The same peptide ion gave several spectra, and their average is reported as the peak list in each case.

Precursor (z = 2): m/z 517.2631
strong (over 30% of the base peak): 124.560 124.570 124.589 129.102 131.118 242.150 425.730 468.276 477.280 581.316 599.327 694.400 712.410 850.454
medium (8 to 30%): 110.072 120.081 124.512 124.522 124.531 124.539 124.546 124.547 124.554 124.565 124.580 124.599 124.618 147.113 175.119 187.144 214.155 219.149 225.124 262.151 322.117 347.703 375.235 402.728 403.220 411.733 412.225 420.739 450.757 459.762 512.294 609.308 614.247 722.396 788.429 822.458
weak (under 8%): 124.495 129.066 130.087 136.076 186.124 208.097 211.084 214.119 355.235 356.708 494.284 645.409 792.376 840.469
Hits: {"IQIS(ph)HISR": "99%"}
Mods: phosphorylation on S4
Chemical formula: C41H73N14O15P
Theoretical neutral mass: 1032.5117 Da
Bonds covered: 6 of 7
Protein's organism: Escherichia coli
Residues whose order the peaks leave open: I1-Q2
Assigned peaks:
| m/z | ion |
|---|---|
| 242.150 | b2 |
| 694.400 | y6-H3PO4 |
| 468.276 | precursor-H3PO4++ |
| 581.316 | y5-H3PO4 |
| 225.124 | b2-NH3 |
| 110.072 | immonium H |
| 411.733 | y7-H3PO4++ |
| 175.119 | y1 |
| 822.458 | y7-H3PO4 |
| 512.294 | y4 |
| 262.151 | y2 |
| 214.155 | a2 |
| 375.235 | y3 |
| 347.703 | y6-H3PO4++ |
| 792.376 | y6 |
| 494.284 | y4-H2O |
| 355.235 | b3 |

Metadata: The sample is from Escherichia coli. Ions fragmented via HCD.